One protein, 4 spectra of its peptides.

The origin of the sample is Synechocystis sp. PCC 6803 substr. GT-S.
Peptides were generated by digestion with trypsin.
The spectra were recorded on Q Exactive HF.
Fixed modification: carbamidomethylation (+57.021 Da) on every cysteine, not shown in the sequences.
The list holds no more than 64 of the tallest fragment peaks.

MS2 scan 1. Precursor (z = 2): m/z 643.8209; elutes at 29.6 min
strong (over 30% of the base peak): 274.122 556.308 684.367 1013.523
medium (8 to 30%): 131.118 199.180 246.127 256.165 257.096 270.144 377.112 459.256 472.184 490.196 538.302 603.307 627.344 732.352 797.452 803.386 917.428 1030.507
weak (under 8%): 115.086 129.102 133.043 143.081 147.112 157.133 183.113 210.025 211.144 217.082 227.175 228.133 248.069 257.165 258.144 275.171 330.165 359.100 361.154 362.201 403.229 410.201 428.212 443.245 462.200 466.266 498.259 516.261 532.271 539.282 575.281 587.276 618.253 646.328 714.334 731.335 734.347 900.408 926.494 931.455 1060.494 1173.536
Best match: LCSEIGAPPSQK
Confidence: 99%
Peak labels: 147.112 = y1 | 275.171 = y2 | 362.201 = y3 | 459.256 = y4 | 556.308 = y5 | 627.344 = y6 | 684.367 = y7 | 797.452 = y8 | 926.494 = y9 | 1013.523 = y10 | 587.276 = y11^2 | 274.122 = b2 | 361.154 = b3 | 490.196 = b4 | 731.335 = b7 | 129.102 = y1-H2O | 258.144 = y2-NH3 | 538.302 = y5-H2O | 539.282 = y5-NH3 | 498.259 = y10-H2O^2 | 472.184 = b4-H2O | 246.127 = a2 | 462.200 = a4 | 217.082 = int(SE) | 248.069 = int(CS) | 330.165 = int(SEI) | 359.100 = int(CSE-H2O) | 377.112 = int(CSE) | 410.201 = int(PPSQ) | 133.043 = immonium C(cam)
Looks chimeric with: AAILNAEAEQQK, charge 2, m/z 643.34; its peaks: 143.081 = b2 | 256.165 = b3 | 403.229 = y3 | 532.271 = y4 | 603.307 = y5 | 732.352 = y6 | 803.386 = y7 | 917.428 = y8

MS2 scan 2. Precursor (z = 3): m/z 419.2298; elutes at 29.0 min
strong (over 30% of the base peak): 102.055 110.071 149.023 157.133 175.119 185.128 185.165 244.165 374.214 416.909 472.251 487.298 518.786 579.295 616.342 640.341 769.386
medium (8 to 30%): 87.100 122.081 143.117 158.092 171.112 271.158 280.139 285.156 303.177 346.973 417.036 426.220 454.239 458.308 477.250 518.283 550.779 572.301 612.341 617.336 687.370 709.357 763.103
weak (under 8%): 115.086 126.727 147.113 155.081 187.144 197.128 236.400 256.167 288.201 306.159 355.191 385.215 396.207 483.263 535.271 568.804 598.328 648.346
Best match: RVESPAELAQR
Confidence: 99%
Peak labels: 175.119 = y1 | 303.177 = y2 | 374.214 = y3 | 487.298 = y4 | 616.342 = y5 | 687.370 = y6 | 385.215 = b3 | 472.251 = b4 | 285.156 = b5^2 | 640.341 = b6 | 769.386 = b7 | 477.250 = b9^2 | 158.092 = y1-NH3 | 598.328 = y5-H2O | 454.239 = b4-H2O | 612.341 = a6 | 157.133 = int(LA-CO) | 185.128 = int(LA) | 102.055 = immonium E

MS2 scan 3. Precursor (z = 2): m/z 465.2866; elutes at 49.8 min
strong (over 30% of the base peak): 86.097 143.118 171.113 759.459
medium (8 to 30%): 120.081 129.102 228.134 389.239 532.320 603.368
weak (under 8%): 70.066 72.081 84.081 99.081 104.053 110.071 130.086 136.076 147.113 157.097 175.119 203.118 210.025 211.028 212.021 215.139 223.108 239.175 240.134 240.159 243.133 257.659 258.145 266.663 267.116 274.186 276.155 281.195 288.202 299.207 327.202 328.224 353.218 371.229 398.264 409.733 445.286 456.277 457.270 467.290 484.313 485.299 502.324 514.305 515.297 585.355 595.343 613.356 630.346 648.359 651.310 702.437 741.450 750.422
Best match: GLGVTLLEK
Confidence: 99%
Peak labels: 147.113 = y1 | 276.155 = y2 | 389.239 = y3 | 502.324 = y4 | 603.368 = y5 | 702.437 = y6 | 759.459 = y7 | 171.113 = b2 | 228.134 = b3 | 327.202 = b4 | 129.102 = y1-H2O | 130.086 = y1-NH3 | 258.145 = y2-H2O | 371.229 = y3-H2O | 484.313 = y4-H2O | 485.299 = y4-NH3 | 585.355 = y5-H2O | 741.450 = y7-H2O | 143.118 = a2 | 299.207 = a4 | 456.277 = p-H2O^2 | 157.097 = int(GV) | 215.139 = int(TL) | 243.133 = int(LE) | 328.224 = int(TLL) | 72.081 = immonium V | 84.081 = immonium K-NH3 | 86.097 = immonium L/I

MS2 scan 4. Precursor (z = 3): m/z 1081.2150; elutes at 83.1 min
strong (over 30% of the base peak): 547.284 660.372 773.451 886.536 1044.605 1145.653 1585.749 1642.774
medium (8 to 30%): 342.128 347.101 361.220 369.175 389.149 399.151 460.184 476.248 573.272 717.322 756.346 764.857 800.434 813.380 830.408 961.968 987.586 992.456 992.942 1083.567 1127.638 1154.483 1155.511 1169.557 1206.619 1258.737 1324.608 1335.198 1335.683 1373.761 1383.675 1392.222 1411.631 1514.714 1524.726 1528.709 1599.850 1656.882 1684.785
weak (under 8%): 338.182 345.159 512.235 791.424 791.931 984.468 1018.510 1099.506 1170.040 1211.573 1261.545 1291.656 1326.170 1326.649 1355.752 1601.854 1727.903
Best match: IDCALSGLPHFTAMAGPEDLTGTILIADSVR
Confidence: 99%
Peak labels: 361.220 = y3 | 476.248 = y4 | 547.284 = y5 | 660.372 = y6 | 773.451 = y7 | 886.536 = y8 | 987.586 = y9 | 1044.605 = y10 | 1145.653 = y11 | 1258.737 = y12 | 1373.761 = y13 | 1599.850 = y15 | 800.434 = y15^2 | 1656.882 = y16 | 1727.903 = y17 | 1206.619 = y23^2 | 1335.198 = y26^2 | 389.149 = b3 | 460.184 = b4 | 573.272 = b5 | 717.322 = b7 | 830.408 = b8 | 1383.675 = b13 | 1514.714 = b14 | 1585.749 = b15 | 1642.774 = b16 | 992.456 = b19^2 | 1099.506 = b21^2 | 1127.638 = y11-H2O | 1355.752 = y13-H2O | 791.424 = y15-H2O^2 | 1326.170 = y26-H2O^2 | 1169.557 = b23-H2O^2 | 342.128 = int(PED) | 345.159 = int(CAL) | 347.101 = int(DCA) | 399.151 = int(GPED) | 791.931 = y15-H2O^2 M+1

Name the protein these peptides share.
Pyridine nucleotide-disulfide oxidoreductase domain-containing protein 2 (crtO, Q55808).

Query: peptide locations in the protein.
GLGVTLLEK (26-34), LCSEIGAPPSQK (207-218), IDCALSGLPHFTAMAGPEDLTGTILIADSVR (337-367), RVESPAELAQR (462-472).

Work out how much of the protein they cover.
63 of 542 residues covered (12%).